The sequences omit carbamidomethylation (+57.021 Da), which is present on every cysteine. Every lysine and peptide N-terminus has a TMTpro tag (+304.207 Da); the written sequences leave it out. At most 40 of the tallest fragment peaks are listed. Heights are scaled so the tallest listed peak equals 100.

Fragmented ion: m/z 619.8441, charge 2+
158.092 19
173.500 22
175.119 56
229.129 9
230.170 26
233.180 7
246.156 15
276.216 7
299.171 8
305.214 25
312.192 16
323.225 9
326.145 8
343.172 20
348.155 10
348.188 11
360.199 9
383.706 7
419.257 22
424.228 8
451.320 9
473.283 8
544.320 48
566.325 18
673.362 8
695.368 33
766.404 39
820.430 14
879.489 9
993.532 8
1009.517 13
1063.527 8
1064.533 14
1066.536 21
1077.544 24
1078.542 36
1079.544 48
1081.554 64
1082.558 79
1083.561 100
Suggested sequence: NFEALNAR
Est. probability: 99%
Lower-ranked matches: nothing close
Modifications: only the fixed ones | Chemical formula: C48[13C]7H88N14[15N]2O16 | Monoisotopic mass: 1237.6740 Da | Precursor error: -0.3 ppm | Backbone bonds with an ion: 7 of 7 | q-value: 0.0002 | Protein match: Chromodomain-helicase-DNA-binding protein 4 (Chd4, E9PU01) | Species: Rattus norvegicus
Explained peaks:
175.119 → y1
544.320 → y5
766.404 → b4
695.368 → b3
305.214 → intact tag
419.257 → b1
343.172 → y3-NH3
158.092 → y1-NH3
566.325 → b2
246.156 → y2
820.430 → y7
348.155 → internal FEA
879.489 → b5
360.199 → y3
229.129 → y2-NH3
473.283 → y4
673.362 → y6
993.532 → b6
299.171 → internal ALN

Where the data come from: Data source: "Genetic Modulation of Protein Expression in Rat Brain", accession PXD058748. The sample derives from Rattus norvegicus. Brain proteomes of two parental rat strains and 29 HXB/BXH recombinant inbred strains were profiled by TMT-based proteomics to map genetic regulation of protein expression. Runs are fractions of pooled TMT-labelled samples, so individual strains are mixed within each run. Sample conditions: material: whole brain. Digestion: trypsin. Instrument = Orbitrap Fusion; fragmentation = HCD.